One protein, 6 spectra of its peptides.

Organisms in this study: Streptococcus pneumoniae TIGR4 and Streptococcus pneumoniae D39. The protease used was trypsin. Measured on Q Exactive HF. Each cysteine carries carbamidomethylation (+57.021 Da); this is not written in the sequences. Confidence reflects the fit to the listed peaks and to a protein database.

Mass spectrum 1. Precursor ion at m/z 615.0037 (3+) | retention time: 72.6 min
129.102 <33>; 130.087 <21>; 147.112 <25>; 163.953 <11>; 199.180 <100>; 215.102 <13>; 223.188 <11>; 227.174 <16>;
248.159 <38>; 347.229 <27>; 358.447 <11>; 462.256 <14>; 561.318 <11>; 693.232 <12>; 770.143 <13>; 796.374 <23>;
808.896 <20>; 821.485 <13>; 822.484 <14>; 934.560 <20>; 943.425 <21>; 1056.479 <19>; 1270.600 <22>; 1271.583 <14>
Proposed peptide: IISGGTENHLFLVDVTK (confidence 99%)
Interpreted peaks: 129.102 is y1-H2O; 130.087 is y1-NH3; 147.112 is y1; 199.180 is a2; 215.102 is VD internal; 227.174 is b2; 248.159 is y2; 347.229 is y3; 462.256 is y4; 561.318 is y5; 821.485 is y7; 934.560 is y8

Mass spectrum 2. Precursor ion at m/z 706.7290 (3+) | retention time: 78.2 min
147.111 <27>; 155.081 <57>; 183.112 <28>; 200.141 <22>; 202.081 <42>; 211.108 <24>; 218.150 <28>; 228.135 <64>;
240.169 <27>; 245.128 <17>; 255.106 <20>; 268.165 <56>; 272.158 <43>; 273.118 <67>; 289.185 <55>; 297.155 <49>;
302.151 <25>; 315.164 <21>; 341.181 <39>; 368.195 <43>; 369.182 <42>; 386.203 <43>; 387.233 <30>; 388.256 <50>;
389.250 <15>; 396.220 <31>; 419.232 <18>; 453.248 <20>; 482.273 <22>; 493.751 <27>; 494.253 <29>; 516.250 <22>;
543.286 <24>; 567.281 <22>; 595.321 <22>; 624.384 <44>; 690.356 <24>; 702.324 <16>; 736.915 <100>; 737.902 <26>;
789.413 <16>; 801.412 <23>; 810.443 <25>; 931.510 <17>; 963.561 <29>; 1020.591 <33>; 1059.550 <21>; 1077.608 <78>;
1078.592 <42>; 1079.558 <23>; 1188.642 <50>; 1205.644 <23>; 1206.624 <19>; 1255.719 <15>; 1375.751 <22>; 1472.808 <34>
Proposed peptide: INSAIFPGIQGGPLEHVVAAK (confidence 99%)
Interpreted peaks: 147.111 is y1; 155.081 is PG internal; 200.141 is a2; 202.081 is NS internal; 211.108 is b2-NH3; 218.150 is y2; 228.135 is b2; 245.128 is FP internal; 268.165 is PGI internal; 272.158 is y3-NH3; 273.118 is NSA internal; 289.185 is y3; 297.155 is b3-H2O; 302.151 is FPG internal; 315.164 is b3; 368.195 is b4-H2O; 369.182 is b4-NH3; 386.203 is b4; 388.256 is y4; 396.220 is PGIQ internal; 453.248 is PGIQG internal; 624.384 is y6; 736.915 is y15²⁺; 810.443 is y16²⁺; 963.561 is y9; 1020.591 is y10; 1077.608 is y11; 1188.642 is y12-NH3; 1205.644 is y12; 1375.751 is y14; 1472.808 is y15

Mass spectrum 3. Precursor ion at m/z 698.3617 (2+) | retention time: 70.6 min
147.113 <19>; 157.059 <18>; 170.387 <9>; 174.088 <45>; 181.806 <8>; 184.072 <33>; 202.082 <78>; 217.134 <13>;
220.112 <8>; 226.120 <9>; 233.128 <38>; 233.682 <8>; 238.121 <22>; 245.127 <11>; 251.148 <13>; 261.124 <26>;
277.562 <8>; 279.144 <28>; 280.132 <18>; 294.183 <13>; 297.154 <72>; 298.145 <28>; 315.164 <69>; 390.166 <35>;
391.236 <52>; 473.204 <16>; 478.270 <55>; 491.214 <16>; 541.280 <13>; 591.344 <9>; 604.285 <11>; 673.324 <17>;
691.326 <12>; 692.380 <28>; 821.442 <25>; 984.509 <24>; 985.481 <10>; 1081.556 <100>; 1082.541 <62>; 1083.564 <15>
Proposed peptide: NSIPYETLSPFK (confidence 99%)
Interpreted peaks: 147.113 is y1; 174.088 is a2; 184.072 is b2-H2O; 202.082 is b2; 217.134 is PF-CO internal; 233.128 is PY-CO internal; 245.127 is PF internal; 261.124 is PY internal; 294.183 is y2; 297.154 is b3-H2O; 298.145 is b3-NH3; 315.164 is b3; 390.166 is PYE internal; 391.236 is y3; 478.270 is y4; 491.214 is PYET internal; 541.280 is y9²⁺; 591.344 is y5; 691.326 is PYETLS internal; 821.442 is y7; 984.509 is y8; 1081.556 is y9

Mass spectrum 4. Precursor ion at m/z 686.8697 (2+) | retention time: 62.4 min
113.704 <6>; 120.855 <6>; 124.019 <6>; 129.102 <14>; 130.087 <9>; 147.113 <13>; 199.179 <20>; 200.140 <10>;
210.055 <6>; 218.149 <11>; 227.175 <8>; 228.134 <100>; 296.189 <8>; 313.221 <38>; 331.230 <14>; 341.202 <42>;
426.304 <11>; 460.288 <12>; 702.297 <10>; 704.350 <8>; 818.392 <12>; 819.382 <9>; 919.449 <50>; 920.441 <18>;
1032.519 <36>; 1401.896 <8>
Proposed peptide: GGLILTNDEELAK (confidence 99%)
Interpreted peaks: 129.102 is y1-H2O; 130.087 is y1-NH3; 147.113 is y1; 199.179 is LI-CO internal; 200.140 is a3; 218.149 is y2; 227.175 is LI internal; 228.134 is b3; 313.221 is y3-H2O; 331.230 is y3; 704.350 is y6; 818.392 is y7; 919.449 is y8; 1032.519 is y9

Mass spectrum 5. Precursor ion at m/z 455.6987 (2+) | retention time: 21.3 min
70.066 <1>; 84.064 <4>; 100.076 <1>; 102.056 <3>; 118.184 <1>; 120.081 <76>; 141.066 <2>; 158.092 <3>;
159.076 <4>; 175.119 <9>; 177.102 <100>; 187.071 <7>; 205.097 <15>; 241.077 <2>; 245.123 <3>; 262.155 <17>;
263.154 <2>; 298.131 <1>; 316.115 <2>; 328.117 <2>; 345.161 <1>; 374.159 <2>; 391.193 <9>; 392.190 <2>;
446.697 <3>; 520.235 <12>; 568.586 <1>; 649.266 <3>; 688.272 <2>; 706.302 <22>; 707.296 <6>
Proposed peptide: GFGEEESR (confidence 99%)
Interpreted peaks: 102.056 is immonium E; 120.081 is immonium F; 158.092 is y1-NH3; 159.076 is GE-CO internal; 175.119 is y1; 177.102 is a2; 187.071 is GE internal; 205.097 is b2; 245.123 is y2-NH3; 316.115 is GEE internal; 391.193 is y3; 446.697 is parent-H2O²⁺; 520.235 is y4; 706.302 is y6

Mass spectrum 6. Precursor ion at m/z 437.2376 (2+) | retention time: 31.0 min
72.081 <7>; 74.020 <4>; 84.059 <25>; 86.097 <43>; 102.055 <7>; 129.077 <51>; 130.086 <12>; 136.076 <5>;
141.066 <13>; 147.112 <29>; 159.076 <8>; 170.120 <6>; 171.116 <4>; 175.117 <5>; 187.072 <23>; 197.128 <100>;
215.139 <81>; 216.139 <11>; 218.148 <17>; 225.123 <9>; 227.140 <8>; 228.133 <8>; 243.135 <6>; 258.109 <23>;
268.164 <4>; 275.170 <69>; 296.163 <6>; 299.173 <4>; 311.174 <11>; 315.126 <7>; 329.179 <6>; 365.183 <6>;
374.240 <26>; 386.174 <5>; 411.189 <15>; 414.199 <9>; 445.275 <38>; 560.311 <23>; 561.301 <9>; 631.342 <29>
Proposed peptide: EIADAVGAK (confidence 99%)
Interpreted peaks: 72.081 is immonium V; 86.097 is immonium L/I; 102.055 is a1; 130.086 is y1-NH3; 147.112 is y1; 159.076 is AD-CO internal; 187.072 is AD internal; 215.139 is a2; 218.148 is y2; 225.123 is b2-H2O; 228.133 is AVG internal; 243.135 is b2; 258.109 is ADA internal; 275.170 is y3; 296.163 is b3-H2O; 299.173 is AVGA internal; 374.240 is y4; 411.189 is b4-H2O; 445.275 is y5; 560.311 is y6; 631.342 is y7

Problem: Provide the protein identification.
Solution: Serine hydroxymethyltransferase (glyA, Q04KR0, Streptococcus pneumoniae).

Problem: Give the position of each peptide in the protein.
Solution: EIADAVGAK (189-197), GGLILTNDEELAK (237-249), INSAIFPGIQGGPLEHVVAAK (251-271), IISGGTENHLFLVDVTK (309-325), NSIPYETLSPFK (347-358), GFGEEESR (373-380).

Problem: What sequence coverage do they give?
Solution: The peptides include 80 of the 418 residues of the protein (19%).